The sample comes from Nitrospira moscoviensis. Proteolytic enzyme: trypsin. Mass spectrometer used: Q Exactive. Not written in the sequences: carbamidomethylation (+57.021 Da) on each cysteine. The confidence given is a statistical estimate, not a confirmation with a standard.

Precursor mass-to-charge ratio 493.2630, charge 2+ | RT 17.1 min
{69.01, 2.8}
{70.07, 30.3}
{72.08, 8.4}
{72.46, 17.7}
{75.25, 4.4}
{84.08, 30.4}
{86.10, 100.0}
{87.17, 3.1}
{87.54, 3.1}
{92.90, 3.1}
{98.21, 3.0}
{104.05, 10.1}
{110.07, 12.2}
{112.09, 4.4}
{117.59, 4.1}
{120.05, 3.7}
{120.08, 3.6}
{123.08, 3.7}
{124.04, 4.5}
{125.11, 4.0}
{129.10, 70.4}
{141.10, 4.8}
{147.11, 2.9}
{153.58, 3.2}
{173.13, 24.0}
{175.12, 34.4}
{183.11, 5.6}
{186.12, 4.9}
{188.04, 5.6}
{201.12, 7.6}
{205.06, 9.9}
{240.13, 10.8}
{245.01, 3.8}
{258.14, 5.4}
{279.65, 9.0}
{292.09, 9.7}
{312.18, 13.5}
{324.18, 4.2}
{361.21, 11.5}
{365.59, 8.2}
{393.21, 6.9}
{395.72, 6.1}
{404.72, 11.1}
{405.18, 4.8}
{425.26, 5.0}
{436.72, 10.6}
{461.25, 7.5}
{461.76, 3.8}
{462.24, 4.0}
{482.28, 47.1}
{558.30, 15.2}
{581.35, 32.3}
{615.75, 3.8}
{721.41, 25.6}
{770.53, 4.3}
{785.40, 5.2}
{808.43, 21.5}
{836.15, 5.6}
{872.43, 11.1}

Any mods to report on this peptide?
Yes, the peptide is modified: oxidation on M4.

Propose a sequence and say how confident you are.
LSGM[+15.9949]VGLHR
Probability: 99%

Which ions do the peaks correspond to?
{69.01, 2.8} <n/a>
{70.07, 30.3} <n/a>
{72.08, 8.4} <immonium V>
{72.46, 17.7} <n/a>
{75.25, 4.4} <n/a>
{84.08, 30.4} <n/a>
{86.10, 100.0} <immonium L/I>
{87.17, 3.1} <n/a>
{87.54, 3.1} <n/a>
{92.90, 3.1} <n/a>
{98.21, 3.0} <n/a>
{104.05, 10.1} <immonium M>
{110.07, 12.2} <immonium H>
{112.09, 4.4} <immonium R-NH3>
{117.59, 4.1} <n/a>
{120.05, 3.7} <n/a>
{120.08, 3.6} <n/a>
{123.08, 3.7} <n/a>
{124.04, 4.5} <n/a>
{125.11, 4.0} <n/a>
{129.10, 70.4} <n/a>
{141.10, 4.8} <n/a>
{147.11, 2.9} <n/a>
{153.58, 3.2} <n/a>
{173.13, 24.0} <a2>
{175.12, 34.4} <y1>
{183.11, 5.6} <b2-H2O>
{186.12, 4.9} <n/a>
{188.04, 5.6} <n/a>
{201.12, 7.6} <b2>
{205.06, 9.9} <internal-GM[+15.9949]>
{240.13, 10.8} <b3-H2O>
{245.01, 3.8} <n/a>
{258.14, 5.4} <b3>
{279.65, 9.0} <n/a>
{292.09, 9.7} <internal-SGM[+15.9949]>
{312.18, 13.5} <y2>
{324.18, 4.2} <n/a>
{361.21, 11.5} <y7-CH4SO 2+>
{365.59, 8.2} <n/a>
{393.21, 6.9} <y7 2+>
{395.72, 6.1} <n/a>
{404.72, 11.1} <y8-CH4SO 2+>
{405.18, 4.8} <b4>
{425.26, 5.0} <y3>
{436.72, 10.6} <y8 2+>
{461.25, 7.5} <n/a>
{461.76, 3.8} <n/a>
{462.24, 4.0} <n/a>
{482.28, 47.1} <y4>
{558.30, 15.2} <n/a>
{581.35, 32.3} <y5>
{615.75, 3.8} <n/a>
{721.41, 25.6} <y7-CH4SO>
{770.53, 4.3} <n/a>
{785.40, 5.2} <y7>
{808.43, 21.5} <y8-CH4SO>
{836.15, 5.6} <n/a>
{872.43, 11.1} <y8>